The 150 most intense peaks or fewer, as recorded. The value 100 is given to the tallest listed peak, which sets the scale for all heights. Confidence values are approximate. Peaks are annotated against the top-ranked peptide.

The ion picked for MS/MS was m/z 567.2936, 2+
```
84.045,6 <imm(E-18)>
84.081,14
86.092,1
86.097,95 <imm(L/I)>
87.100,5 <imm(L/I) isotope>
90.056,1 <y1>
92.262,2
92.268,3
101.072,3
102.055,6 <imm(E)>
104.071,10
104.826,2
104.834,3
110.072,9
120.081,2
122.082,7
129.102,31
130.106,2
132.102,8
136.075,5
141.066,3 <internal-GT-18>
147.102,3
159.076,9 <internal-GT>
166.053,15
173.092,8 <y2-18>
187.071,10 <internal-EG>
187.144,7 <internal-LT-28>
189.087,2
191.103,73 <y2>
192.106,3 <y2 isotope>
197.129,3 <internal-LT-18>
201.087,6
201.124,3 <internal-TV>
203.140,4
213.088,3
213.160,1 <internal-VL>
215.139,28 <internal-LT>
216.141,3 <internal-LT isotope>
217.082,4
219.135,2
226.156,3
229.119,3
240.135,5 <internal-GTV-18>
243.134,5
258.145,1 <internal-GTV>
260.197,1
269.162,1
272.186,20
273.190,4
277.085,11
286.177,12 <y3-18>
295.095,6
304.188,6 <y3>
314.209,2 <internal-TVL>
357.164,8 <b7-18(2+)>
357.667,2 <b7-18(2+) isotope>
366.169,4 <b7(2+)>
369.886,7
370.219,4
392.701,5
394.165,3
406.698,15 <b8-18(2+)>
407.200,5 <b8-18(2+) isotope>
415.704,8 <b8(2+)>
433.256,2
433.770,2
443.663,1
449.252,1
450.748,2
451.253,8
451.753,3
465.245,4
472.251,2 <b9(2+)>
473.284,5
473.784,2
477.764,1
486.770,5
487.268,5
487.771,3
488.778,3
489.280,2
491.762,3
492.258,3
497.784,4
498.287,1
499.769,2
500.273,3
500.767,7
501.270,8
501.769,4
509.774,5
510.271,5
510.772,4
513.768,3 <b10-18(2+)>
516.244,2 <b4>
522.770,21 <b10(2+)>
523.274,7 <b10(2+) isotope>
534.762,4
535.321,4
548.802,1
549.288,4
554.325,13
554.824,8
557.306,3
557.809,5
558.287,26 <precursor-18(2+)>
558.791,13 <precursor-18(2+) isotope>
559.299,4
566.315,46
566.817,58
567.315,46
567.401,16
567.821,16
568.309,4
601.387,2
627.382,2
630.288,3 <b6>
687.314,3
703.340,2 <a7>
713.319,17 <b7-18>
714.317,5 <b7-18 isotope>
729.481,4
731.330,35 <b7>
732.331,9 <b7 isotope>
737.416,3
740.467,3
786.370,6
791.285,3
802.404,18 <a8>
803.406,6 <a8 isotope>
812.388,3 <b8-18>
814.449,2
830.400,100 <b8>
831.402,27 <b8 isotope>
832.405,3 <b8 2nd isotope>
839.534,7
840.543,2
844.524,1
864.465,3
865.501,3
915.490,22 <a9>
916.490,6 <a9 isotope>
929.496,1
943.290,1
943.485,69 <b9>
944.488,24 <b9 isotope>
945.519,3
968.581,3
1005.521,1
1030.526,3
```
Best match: RETEGGTVLTA [0.99]
PTMs: none; Molecular formula: C46H80N14O19; Theoretical neutral mass: 1132.5724 Da; Error: +0.2 ppm; Share of listed intensity explained: 56%; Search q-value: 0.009; Protein's organism: Homo sapiens

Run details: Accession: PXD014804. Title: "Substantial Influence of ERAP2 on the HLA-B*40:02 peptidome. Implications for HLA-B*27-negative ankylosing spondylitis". The sample was prepared from Homo sapiens. Sample conditions: strain: HMy2.C1R transfected with HLA-B*40:02; material: B lymphoblastoid cells; extract: HLA class I-bound peptides (W6/32 immunoaffinity, acid elution). Protease treatment was omitted before the peptides were measured. Measured on Q Exactive (HCD).